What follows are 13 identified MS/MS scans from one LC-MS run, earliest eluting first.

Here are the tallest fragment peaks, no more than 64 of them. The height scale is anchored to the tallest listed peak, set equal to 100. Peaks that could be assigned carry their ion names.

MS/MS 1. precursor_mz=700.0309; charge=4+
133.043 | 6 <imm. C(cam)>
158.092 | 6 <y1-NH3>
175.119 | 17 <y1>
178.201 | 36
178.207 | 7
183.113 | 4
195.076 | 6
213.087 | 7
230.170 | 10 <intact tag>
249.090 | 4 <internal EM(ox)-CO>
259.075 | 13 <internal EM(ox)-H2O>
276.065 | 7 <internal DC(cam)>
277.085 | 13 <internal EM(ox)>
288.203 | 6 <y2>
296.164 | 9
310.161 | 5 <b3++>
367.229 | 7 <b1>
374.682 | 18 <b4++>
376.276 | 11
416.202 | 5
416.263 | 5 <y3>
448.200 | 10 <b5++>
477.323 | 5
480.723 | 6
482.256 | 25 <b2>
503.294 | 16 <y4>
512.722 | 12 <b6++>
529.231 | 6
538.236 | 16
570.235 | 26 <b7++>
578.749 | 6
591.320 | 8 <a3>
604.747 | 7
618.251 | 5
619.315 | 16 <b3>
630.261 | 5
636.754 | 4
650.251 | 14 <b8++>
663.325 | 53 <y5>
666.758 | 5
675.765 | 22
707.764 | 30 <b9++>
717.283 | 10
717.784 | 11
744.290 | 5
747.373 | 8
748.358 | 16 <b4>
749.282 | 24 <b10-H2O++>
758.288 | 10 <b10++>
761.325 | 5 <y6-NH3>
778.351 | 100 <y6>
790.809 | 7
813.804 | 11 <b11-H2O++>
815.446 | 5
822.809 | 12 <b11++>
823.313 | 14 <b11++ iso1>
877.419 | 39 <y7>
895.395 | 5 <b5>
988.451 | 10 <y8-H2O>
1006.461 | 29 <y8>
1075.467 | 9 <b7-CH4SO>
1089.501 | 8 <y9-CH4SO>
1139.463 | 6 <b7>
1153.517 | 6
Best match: (tmt)-HDHEM(ox)EDC(cam)DTEM(ox)EVDC(cam)SQLR
Chance of being right: 99%
Calculated mass: 2796.0934 Da
Error: +0.4 ppm
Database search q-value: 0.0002
Protein's organism: Mus musculus
Observed mass: 2796.094 Da
Order not shown by the fragments: none

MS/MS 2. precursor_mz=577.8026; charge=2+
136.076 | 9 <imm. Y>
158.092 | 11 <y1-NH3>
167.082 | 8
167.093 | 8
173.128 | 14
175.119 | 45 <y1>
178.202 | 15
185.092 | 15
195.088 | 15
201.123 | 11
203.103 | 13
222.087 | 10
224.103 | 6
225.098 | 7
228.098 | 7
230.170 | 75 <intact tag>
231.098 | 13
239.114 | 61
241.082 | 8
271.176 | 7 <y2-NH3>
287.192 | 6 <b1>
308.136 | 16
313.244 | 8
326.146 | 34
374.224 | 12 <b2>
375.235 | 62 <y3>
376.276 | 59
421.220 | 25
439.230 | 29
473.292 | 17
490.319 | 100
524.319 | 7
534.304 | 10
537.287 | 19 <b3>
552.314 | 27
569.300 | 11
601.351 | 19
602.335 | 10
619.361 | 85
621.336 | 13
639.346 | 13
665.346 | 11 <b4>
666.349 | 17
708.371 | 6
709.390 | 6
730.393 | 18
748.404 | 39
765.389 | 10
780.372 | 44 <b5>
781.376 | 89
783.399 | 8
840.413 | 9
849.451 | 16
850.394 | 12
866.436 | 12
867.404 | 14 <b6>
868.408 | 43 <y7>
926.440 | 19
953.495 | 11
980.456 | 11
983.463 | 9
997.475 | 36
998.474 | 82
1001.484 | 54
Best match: (tmt)-GSYQDSLR
Chance of being right: 99%
Calculated mass: 1153.5930 Da
Error: -2.1 ppm
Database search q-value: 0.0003
Protein's organism: Mus musculus
Observed mass: 1153.591 Da
Order not shown by the fragments: none

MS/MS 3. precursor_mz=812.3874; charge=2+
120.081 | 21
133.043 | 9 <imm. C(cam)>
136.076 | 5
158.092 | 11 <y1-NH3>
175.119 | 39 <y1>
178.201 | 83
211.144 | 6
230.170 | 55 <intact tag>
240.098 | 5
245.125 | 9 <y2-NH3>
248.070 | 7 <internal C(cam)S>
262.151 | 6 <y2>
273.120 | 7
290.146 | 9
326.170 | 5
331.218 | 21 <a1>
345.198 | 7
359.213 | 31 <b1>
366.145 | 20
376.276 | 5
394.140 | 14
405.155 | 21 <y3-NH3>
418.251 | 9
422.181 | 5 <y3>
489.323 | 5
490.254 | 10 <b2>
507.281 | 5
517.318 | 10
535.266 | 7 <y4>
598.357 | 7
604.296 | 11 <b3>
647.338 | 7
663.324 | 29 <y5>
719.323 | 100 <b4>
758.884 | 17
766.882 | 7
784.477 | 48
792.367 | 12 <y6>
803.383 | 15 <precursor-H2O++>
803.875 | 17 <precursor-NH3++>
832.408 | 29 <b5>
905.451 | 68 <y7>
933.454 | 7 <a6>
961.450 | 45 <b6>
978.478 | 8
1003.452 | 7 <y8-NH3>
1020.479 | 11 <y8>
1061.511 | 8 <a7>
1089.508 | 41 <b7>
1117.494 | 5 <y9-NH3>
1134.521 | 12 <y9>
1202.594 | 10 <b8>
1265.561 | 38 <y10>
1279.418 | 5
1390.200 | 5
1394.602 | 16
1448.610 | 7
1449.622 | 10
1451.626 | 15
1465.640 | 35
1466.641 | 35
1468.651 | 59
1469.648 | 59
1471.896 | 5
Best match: (tmt)-EMNDIEQIC(cam)SR
Chance of being right: 99%
Calculated mass: 1622.7595 Da
Error: +0.4 ppm
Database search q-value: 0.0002
Protein's organism: Mus musculus
Observed mass: 1622.760 Da
Order not shown by the fragments: none

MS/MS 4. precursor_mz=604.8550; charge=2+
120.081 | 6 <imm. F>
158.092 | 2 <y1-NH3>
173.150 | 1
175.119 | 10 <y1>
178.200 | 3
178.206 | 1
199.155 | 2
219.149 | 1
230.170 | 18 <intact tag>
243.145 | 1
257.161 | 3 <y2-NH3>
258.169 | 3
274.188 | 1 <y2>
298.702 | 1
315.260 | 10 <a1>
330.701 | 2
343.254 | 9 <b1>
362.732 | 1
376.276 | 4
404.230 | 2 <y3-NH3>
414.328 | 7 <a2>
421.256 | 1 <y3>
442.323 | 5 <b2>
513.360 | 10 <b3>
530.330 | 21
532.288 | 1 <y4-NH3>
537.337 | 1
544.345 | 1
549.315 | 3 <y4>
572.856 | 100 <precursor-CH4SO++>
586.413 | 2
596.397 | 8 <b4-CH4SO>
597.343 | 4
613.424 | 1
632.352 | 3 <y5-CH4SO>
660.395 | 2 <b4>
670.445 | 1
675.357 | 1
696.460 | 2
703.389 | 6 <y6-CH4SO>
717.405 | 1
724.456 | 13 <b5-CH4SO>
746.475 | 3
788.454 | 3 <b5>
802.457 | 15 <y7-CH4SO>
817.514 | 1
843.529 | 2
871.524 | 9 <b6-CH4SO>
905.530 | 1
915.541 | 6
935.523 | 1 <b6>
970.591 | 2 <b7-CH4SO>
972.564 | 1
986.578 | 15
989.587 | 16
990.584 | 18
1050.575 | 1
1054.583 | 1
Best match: (tmt)-IVAM(ox)QFVR
Chance of being right: 99%
Calculated mass: 1207.6950 Da
Error: +0.4 ppm
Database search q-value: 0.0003
Protein's organism: Mus musculus
Observed mass: 1207.695 Da
Order not shown by the fragments: none

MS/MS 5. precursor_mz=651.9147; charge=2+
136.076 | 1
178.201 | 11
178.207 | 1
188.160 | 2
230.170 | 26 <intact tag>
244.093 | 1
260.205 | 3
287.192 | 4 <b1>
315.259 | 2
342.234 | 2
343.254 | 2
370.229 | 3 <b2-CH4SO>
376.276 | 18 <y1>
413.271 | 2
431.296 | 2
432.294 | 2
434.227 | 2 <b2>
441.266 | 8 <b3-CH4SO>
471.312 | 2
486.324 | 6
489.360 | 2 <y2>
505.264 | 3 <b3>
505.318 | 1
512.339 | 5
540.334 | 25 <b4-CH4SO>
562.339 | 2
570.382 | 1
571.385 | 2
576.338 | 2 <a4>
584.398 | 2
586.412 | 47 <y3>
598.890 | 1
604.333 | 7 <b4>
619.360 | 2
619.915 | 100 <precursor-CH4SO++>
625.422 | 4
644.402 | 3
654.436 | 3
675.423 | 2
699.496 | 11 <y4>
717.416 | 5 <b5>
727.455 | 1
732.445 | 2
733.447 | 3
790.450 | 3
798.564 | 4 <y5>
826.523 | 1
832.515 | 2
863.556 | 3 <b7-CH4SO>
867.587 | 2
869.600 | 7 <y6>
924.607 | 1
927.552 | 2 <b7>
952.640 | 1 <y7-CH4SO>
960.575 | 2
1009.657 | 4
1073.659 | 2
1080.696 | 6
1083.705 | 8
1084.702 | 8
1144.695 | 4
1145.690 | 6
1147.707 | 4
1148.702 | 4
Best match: (tmt)-GM(ox)AVIPLK(tmt)
Chance of being right: 99%
Calculated mass: 1301.8147 Da
Error: +0.1 ppm
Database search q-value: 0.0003
Protein's organism: Mus musculus
Observed mass: 1301.815 Da
Order not shown by the fragments: none

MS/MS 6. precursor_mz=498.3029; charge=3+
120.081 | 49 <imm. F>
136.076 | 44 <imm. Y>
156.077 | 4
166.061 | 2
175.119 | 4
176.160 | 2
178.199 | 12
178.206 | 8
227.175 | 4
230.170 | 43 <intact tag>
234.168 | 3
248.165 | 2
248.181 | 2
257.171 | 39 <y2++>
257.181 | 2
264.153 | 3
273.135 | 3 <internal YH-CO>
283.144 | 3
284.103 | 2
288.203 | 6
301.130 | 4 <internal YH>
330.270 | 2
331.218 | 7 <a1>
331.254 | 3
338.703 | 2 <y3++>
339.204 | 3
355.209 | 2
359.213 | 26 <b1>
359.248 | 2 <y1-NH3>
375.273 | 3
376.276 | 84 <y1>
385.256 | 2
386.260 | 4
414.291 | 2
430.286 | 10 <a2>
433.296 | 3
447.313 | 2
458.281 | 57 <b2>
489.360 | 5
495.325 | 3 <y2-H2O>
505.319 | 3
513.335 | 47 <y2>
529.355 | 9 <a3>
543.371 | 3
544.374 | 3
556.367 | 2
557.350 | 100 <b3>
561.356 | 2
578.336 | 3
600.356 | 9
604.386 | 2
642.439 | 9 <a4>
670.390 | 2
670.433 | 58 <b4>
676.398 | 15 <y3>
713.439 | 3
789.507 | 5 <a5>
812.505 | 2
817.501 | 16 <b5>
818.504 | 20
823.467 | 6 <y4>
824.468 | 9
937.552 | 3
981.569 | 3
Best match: (tmt)-EVVIFYHK(tmt)
Chance of being right: 99%
Calculated mass: 1491.8855 Da
Error: +0.9 ppm
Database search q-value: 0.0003
Protein's organism: Mus musculus
Observed mass: 1491.887 Da
Order not shown by the fragments: none

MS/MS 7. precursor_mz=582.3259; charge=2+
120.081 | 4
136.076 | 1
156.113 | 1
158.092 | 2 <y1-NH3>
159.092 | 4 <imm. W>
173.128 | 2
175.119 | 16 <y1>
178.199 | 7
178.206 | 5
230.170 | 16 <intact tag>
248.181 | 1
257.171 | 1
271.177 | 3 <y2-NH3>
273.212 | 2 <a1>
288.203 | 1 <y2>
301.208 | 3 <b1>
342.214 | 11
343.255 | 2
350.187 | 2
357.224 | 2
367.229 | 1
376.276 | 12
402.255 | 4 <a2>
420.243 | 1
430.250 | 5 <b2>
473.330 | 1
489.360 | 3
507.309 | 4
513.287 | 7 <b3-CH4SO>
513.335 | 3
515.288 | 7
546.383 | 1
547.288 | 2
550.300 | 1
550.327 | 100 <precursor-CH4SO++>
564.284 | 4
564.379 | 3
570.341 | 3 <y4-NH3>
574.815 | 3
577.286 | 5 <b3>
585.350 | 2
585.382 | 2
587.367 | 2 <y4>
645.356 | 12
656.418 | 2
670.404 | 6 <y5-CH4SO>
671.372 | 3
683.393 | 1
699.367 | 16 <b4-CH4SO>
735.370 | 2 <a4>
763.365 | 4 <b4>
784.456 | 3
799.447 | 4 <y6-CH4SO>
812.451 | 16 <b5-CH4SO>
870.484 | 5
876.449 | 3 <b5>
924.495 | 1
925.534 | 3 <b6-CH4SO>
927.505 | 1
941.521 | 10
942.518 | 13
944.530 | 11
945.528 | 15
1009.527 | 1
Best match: (tmt)-AEM(ox)WLIR
Chance of being right: 90%
Calculated mass: 1162.6372 Da
Error: +0.1 ppm
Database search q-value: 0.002
Observed mass: 1162.637 Da
Order not shown by the fragments: none

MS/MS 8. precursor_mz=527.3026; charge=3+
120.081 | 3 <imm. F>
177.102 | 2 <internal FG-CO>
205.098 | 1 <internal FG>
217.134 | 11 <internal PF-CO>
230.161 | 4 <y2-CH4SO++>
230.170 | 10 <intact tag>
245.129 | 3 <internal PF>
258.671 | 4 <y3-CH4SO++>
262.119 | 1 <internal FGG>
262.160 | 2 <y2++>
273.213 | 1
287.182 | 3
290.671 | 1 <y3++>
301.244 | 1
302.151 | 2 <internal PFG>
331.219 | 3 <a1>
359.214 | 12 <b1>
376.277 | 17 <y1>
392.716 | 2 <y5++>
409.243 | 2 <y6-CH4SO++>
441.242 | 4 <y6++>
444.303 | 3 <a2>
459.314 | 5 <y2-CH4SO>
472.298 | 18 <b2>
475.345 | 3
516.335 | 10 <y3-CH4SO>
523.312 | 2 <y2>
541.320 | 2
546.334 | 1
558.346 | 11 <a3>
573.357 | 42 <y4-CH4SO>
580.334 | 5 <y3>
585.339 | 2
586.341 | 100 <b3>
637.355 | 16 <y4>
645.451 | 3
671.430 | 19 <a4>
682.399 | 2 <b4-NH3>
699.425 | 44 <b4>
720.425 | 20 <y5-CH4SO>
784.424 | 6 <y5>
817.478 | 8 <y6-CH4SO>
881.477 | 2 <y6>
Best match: (tmt)-ELNLPFGGM(ox)K(tmt)
Chance of being right: 99%
Calculated mass: 1578.8845 Da
Error: +0.9 ppm
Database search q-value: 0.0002
Protein's organism: Mus musculus
Observed mass: 1578.886 Da
Order not shown by the fragments: none

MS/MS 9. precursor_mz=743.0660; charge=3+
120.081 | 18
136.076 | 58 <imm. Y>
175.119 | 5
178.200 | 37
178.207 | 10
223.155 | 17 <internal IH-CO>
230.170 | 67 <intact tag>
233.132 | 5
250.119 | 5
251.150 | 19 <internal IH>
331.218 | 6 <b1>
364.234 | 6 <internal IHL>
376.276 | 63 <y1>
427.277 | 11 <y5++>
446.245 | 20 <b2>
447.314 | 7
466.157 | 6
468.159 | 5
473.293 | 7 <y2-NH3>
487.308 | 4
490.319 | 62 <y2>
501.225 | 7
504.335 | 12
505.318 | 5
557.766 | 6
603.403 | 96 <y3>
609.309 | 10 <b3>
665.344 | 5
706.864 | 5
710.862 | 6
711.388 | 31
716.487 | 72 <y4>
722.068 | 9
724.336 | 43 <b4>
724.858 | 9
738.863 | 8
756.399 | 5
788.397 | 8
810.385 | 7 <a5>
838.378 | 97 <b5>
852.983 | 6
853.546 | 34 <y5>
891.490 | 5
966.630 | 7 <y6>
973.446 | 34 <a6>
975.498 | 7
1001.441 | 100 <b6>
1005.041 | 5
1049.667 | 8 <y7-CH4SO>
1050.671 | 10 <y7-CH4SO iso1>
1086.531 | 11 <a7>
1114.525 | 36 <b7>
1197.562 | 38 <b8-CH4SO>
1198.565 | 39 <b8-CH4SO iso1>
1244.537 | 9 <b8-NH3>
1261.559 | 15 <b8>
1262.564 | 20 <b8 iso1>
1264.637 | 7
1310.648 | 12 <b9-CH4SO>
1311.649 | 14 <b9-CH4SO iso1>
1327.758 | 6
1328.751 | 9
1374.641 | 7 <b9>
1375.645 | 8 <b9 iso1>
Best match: (tmt)-TDYDNYIM(ox)IHLINK(tmt)
Chance of being right: 99%
Calculated mass: 2226.1760 Da
Error: +0.1 ppm
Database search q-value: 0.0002
Observed mass: 2226.176 Da
Order not shown by the fragments: none

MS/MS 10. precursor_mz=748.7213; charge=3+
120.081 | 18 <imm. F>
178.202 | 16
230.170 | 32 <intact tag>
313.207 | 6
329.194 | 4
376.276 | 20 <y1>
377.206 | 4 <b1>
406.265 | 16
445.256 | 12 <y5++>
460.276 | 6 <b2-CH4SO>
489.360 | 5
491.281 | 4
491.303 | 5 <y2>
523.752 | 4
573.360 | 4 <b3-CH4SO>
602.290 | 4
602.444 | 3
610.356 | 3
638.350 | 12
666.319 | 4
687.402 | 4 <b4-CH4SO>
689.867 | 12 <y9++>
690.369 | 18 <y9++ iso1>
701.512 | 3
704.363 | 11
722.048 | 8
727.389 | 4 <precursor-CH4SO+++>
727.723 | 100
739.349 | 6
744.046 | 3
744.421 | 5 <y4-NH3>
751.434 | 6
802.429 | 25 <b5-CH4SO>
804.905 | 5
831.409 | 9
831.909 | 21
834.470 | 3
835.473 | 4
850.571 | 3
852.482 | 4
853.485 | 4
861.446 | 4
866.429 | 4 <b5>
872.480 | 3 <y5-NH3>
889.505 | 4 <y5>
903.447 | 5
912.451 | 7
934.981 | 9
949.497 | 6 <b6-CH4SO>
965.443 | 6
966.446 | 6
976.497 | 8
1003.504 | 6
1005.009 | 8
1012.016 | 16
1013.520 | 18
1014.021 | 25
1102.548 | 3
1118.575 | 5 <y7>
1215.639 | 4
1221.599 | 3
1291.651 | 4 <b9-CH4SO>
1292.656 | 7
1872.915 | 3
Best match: (tmt)-M(ox)FLNDFLNDQNRDK(tmt)
Chance of being right: 90%
Calculated mass: 2243.1410 Da
Error: +0.5 ppm
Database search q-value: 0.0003
Protein's organism: Mus musculus
Observed mass: 2243.142 Da
Order not shown by the fragments: F2-D5, F6-L7, N8-D9, Q10-R12

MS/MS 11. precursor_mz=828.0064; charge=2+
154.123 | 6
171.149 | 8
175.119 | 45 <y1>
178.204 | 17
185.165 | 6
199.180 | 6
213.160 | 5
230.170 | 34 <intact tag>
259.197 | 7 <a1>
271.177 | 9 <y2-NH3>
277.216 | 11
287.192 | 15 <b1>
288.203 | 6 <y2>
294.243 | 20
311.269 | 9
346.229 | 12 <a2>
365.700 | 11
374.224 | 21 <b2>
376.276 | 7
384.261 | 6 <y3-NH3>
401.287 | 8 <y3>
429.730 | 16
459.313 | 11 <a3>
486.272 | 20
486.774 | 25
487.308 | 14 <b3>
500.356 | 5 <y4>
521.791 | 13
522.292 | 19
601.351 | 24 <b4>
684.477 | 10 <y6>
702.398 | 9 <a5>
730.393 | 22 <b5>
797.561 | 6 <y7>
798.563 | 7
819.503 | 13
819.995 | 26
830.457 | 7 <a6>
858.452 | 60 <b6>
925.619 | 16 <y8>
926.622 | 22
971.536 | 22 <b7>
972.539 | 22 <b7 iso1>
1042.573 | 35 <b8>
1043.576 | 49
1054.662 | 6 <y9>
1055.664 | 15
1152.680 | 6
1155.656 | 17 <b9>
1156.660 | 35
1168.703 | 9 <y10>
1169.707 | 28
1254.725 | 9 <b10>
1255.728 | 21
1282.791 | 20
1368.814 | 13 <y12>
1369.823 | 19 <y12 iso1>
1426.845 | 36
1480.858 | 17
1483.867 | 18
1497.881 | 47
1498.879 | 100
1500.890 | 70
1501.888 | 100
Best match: (tmt)-GSLNEQIALVLIR
Chance of being right: 99%
Calculated mass: 1653.9980 Da
Error: +0.1 ppm
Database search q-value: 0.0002
Protein's organism: Mus musculus
Observed mass: 1653.998 Da
Order not shown by the fragments: none

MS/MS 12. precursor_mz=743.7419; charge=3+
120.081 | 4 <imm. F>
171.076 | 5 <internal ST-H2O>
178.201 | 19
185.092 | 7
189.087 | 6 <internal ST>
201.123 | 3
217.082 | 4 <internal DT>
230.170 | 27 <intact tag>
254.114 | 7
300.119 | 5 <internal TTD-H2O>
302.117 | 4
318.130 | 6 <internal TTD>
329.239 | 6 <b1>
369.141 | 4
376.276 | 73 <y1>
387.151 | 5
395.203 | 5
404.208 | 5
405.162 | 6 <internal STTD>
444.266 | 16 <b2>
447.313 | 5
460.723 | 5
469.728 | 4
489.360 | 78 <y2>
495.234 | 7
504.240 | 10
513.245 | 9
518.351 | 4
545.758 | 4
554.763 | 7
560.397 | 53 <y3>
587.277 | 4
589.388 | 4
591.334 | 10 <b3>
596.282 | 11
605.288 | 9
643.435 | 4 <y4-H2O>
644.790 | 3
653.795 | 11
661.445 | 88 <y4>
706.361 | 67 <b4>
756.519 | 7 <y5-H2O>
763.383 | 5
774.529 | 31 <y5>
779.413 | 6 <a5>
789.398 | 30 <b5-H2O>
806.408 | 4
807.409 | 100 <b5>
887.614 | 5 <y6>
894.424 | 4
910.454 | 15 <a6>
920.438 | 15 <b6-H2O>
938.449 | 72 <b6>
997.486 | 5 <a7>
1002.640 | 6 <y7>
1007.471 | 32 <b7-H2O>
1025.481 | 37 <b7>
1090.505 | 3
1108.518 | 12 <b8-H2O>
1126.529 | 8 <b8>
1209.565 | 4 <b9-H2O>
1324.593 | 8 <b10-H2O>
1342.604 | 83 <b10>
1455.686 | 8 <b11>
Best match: (tmt)-VDFDTMSTTDLLTALK(tmt)
Chance of being right: 99%
Calculated mass: 2228.2016 Da
Error: +1.0 ppm
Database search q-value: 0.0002
Protein's organism: Mus musculus
Observed mass: 2228.204 Da
Order not shown by the fragments: none

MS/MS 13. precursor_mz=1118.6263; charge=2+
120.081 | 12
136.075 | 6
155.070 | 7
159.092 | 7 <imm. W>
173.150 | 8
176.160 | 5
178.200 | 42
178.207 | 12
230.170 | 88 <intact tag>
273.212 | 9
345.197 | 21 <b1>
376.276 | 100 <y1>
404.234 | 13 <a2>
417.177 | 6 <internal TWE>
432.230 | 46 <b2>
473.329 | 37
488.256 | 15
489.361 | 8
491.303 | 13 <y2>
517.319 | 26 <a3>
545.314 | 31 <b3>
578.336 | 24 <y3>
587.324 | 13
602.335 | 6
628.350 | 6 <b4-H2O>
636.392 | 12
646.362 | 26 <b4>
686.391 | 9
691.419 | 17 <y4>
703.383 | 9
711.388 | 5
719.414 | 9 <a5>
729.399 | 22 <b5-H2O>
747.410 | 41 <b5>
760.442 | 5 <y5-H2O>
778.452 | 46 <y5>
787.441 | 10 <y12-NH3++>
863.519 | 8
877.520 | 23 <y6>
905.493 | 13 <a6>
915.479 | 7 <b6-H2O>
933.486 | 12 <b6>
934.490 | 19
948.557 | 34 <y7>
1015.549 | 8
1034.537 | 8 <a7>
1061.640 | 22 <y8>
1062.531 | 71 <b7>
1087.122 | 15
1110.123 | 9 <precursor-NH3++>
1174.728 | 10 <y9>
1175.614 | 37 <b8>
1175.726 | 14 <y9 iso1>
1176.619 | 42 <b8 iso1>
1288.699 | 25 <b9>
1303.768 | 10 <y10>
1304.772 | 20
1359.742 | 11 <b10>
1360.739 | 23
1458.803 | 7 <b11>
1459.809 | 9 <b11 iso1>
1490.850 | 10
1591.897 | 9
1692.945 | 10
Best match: (tmt)-DSITTWEILAVSLSDK(tmt)
Chance of being right: 99%
Calculated mass: 2235.2404 Da
Error: -1.1 ppm
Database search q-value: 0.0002
Observed mass: 2235.238 Da
Order not shown by the fragments: none

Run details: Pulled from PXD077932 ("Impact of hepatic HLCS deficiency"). Organism: Mus musculus. Sample conditions: run type: fraction series; material: liver; genotype: Hlcs floxed; time: 24 h fasted; tmt mix: eGFP-injected control and iCre-injected Hlcs liver knockout; fraction: 10. Proteolytic enzyme: trypsin. Acquisition: HCD on Orbitrap Fusion Lumos.